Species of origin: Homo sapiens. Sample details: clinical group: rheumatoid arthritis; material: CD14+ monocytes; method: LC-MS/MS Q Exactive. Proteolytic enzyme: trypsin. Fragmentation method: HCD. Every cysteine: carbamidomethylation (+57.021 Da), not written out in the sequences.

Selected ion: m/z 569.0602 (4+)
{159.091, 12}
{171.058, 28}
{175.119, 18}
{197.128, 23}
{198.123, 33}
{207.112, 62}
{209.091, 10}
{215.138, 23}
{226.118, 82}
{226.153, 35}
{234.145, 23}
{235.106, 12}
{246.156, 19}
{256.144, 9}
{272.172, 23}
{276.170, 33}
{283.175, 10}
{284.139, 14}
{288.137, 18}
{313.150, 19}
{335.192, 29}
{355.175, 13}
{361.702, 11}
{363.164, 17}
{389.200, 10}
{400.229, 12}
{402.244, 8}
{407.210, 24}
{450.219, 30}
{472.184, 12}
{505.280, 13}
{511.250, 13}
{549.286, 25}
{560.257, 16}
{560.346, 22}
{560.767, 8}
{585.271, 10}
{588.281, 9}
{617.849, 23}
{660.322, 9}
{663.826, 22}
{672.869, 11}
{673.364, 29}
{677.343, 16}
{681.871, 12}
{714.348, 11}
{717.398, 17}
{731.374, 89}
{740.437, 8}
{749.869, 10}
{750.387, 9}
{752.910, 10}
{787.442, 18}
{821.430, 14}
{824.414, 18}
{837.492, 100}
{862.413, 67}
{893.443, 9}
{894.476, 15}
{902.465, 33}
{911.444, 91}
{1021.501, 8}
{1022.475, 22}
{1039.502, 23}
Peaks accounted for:
175.119	y1
272.172	y2
400.229	y3
740.437	y7
837.492	y8
560.346	y11++
617.849	y12++
681.871	y13++
717.398	y14++
752.910	y15++
894.476	y17++
672.869	y13-H2O++
673.364	y13-NH3++
750.387	b6-H2O
821.430	b7-H2O
893.443	b8-NH3
1021.501	b9-NH3
511.250	b9-NH3++
215.138	a2
283.175	internal GPK
355.175	internal PWA
159.091	immonium W
Call: ELNKPWAAQDGPKPGLGLQPR with an M+1 precursor
Confidence: 90%
Modified residues: none; Molecular formula: C102H162N30O29; Explained intensity: 28%; Backbone bonds with an ion: 11 of 20; Protein: Leucine-rich repeat-containing protein 25 (LRRC25, Q8N386); Taxon: Homo sapiens; Neutral mass: 2272.212 Da (M+1 peak)